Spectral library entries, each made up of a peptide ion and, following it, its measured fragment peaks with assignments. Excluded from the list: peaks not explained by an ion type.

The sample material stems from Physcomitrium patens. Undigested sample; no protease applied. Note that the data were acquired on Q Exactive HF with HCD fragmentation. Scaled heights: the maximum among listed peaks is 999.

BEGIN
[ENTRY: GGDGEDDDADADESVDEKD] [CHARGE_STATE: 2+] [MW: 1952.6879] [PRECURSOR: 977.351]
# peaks
	506.210 <999> [y4]
	1538.556 <893> [y14]
	1122.441 <891> [y10]
	692.311 <748> [y6]
	1007.416 <700> [y9]
	1193.478 <632> [y11]
	1423.529 <521> [y13]
	936.378 <509> [y8]
	1308.505 <508> [y12]
	391.183 <488> [y3]
	262.140 <477> [y2]
	821.350 <415> [y7]
	398.131 <375> [b5-18]
	605.278 <319> [y5]
	373.172 <299> [y3-18]
	743.212 <280> [b8-18]
	416.142 <255> [b5]
	814.247 <243> [b9-18]
	761.221 <220> [b8]
	947.284 <212> [b10]
	1133.348 <211> [b12]
	832.259 <209> [b9]
	217.082 <199> [int. ES]
	1000.310 <199> [b11-18]
	230.077 <194> [b3]
	531.169 <182> [b6]
	302.098 <172> [int. DGE]
	646.195 <169> [b7]
	968.845 <160> [prec-17^2+]
	417.126 <159> [int. DGED]
	628.185 <159> [b7-18]
	929.276 <153> [b10-18]
END
Match confidence: very strong

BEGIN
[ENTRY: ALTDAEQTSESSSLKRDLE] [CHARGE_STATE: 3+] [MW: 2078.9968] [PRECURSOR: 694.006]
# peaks
	948.445 <999> [y17^2+]
	897.922 <500> [y16^2+]
	840.408 <483> [y15^2+]
	157.134 <411> [a2]
	804.889 <321> [y14^2+]
	185.129 <266> [b2]
	676.339 <207> [y12^2+]
	688.003 <205> [prec-18^3+]
	740.368 <199> [y13^2+]
	939.440 <133> [y17-18^2+]
	731.858 <117> [y13-17^2+]
	217.082 <107> [int. TD]
	1250.620 <107> [y11]
	1034.546 <93> [y9]
	1351.667 <82> [y12]
	795.884 <79> [y14-18^2+]
	625.814 <72> [y11^2+]
	532.274 <62> [y4]
	731.363 <62> [y13-18^2+]
	288.120 <55> [int. TDA]
	286.176 <53> [b3]
	888.915 <48> [y16-18^2+]
	1163.590 <45> [y10]
	831.900 <44> [y15-17^2+]
	632.633 <40> [y17^3+]
	947.516 <36> [y8]
	860.484 <34> [y7]
	831.405 <33> [y15-18^2+]
	417.162 <32> [int. TDAE]
	660.368 <29> [y5]
	383.192 <29> [b4-18]
	359.157 <28> [int. EQT]
	517.779 <27> [y9^2+]
	215.139 <27> [int. LT]
	230.113 <26> [int. QT]
	201.087 <26> [int. AE]
	189.087 <25> [int. TS]
	472.241 <25> [b5]
	1479.726 <25> [y13]
	258.109 <23> [int. EQ]
	270.109 <23> [int. TDA-18]
	171.076 <23> [int. TS-18]
	329.146 <21> [int. AEQ]
	1004.989 <21> [y18^2+]
	199.072 <20> [int. TD-18]
END
Match confidence: very strong

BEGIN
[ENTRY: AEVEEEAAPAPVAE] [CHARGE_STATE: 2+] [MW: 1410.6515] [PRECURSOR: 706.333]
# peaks
	415.219 <999> [y4]
	219.097 <680> [y2]
	583.309 <634> [y6]
	829.357 <516> [b8]
	997.447 <448> [b10]
	197.128 <324> [int. PV]
	148.060 <310> [y1]
	758.320 <289> [b7]
	654.346 <287> [y7]
	201.087 <277> [b2]
	268.165 <258> [int. APV]
	169.133 <218> [int. PV-28]
	436.255 <181> [int. PAPVA]
	365.218 <164> [int. PAPV]
	558.241 <123> [b5]
	259.092 <121> [int. EE]
	300.155 <117> [b3]
	687.283 <104> [b6]
	926.411 <90> [b9]
	486.257 <86> [y5]
	429.199 <82> [b4]
	229.118 <78> [int. EV]
	330.129 <73> [int. EEA]
	173.092 <72> [a2]
	241.082 <72> [int. EE-18]
	388.135 <72> [int. EEE]
	169.097 <70> [int. AP]
	397.208 <68> [y4-18]
	358.161 <67> [int. EVE]
	811.346 <67> [b8-18]
	1094.499 <65> [b11]
END
Match confidence: very strong

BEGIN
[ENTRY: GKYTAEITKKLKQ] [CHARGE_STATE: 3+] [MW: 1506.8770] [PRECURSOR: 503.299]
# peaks
	661.889 <999> [y11^2+]
	147.077 <886> [y1]
	580.357 <303> [y10^2+]
	186.124 <288> [b2]
	130.050 <282> [y1-17]
	745.494 <134> [y6]
	529.833 <133> [y9^2+]
	497.627 <114> [prec-17^3+]
	652.884 <99> [y11-18^2+]
	429.793 <80> [y7^2+]
	681.412 <75> [b12^2+]
	644.446 <75> [y5]
	169.097 <68> [b2-17]
	349.188 <66> [b3]
	516.351 <62> [y4]
	650.315 <62> [b6]
	858.577 <61> [y7]
	275.172 <55> [y2]
	465.199 <54> [int. YTAE]
	497.297 <50> [prec-18^3+]
	331.177 <48> [b3-18]
	484.294 <47> [y12^3+]
	1058.657 <47> [y9]
	987.619 <46> [y8]
	136.076 <46> [imm Y]
	237.124 <43> [int. YT-28]
	265.119 <41> [int. YT]
	494.315 <37> [y8^2+]
	302.135 <33> [int. TAE]
	373.251 <31> [y6^2+]
END
Match confidence: very strong